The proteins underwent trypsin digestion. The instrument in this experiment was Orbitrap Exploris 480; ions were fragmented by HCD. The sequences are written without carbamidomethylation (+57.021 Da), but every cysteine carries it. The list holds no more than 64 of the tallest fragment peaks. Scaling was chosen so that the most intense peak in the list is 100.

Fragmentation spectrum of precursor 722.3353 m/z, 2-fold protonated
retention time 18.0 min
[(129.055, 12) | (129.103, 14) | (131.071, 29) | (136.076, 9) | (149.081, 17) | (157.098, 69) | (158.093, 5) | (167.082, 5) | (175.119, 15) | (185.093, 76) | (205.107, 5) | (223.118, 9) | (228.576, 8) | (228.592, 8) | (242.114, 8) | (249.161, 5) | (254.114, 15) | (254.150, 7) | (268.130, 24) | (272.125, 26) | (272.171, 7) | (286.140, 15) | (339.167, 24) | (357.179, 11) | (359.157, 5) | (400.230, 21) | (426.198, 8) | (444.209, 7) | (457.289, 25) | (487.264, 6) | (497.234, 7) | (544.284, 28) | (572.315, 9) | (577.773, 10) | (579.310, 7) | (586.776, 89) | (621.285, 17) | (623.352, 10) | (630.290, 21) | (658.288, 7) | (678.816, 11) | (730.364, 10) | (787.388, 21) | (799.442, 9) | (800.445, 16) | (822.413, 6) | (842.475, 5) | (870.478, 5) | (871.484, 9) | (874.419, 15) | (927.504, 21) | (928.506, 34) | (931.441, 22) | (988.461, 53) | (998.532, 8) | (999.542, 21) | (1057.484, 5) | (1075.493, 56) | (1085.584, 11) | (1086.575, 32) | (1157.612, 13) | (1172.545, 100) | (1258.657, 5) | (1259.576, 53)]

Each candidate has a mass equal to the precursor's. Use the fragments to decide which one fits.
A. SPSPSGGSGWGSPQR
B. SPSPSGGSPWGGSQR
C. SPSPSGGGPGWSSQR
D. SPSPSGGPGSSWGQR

A

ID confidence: confident, 99%
Assigned peaks: y12 1172.545 | y12++ 586.776 | b2 185.093 | a2 157.098 | y11 1075.493 | y13 1259.576 | y10 988.461 | y5 544.284 | b3 272.125 | y9 931.441 | y7 787.388 | y13++ 630.290 | y3 400.230 | y13-H2O++ 621.285 | y8 874.419 | b3-H2O 254.114 | y1 175.119 | y14++ 678.816 | y12-H2O++ 577.773 | y6 730.364 | PSPSG internal 426.198 | PSG internal 242.114 | y4 487.264 | y11-H2O 1057.484 | b2-H2O 167.082 | y1-NH3 158.093